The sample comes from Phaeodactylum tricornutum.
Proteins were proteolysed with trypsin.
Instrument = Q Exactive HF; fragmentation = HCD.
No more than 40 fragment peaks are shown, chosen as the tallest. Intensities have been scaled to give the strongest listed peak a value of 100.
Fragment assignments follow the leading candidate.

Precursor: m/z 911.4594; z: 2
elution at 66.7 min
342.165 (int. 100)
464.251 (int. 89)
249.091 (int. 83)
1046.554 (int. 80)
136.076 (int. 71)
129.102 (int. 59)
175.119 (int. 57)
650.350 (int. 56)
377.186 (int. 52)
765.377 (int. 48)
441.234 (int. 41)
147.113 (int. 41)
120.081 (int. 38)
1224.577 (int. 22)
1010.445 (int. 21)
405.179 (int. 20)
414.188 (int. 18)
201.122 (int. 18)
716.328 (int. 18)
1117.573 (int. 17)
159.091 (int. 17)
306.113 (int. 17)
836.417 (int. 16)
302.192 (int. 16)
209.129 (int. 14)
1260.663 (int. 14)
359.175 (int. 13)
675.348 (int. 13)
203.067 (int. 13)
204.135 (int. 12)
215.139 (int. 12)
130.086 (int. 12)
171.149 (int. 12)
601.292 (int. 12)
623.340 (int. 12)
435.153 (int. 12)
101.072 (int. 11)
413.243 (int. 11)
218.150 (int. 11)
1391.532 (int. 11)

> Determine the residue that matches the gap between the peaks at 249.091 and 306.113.
Subtraction gives 57.022, which matches the residue mass of glycine (G) (57.021).

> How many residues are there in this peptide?
19 residues.

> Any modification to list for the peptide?
Yes, list oxidation on M1 and deamidation on N13.

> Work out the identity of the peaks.
120.08 [F immonium], 129.10 [y1-H2O+], 130.09 [y1-NH3+], 147.11 [y1+], 201.12 [y2-NH3+], 218.15 [y2+], 249.09 [b2+], 306.11 [b3+], 377.19 [a4+], 405.18 [b4+], 435.15 [int(N(deam)GFD)], 650.35 [y6+], 765.38 [y7+], 836.42 [y8+], 1046.55 [y10+]

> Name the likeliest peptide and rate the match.
M(ox)TGVASAAAPLAN(deam)GFDIAK - 99%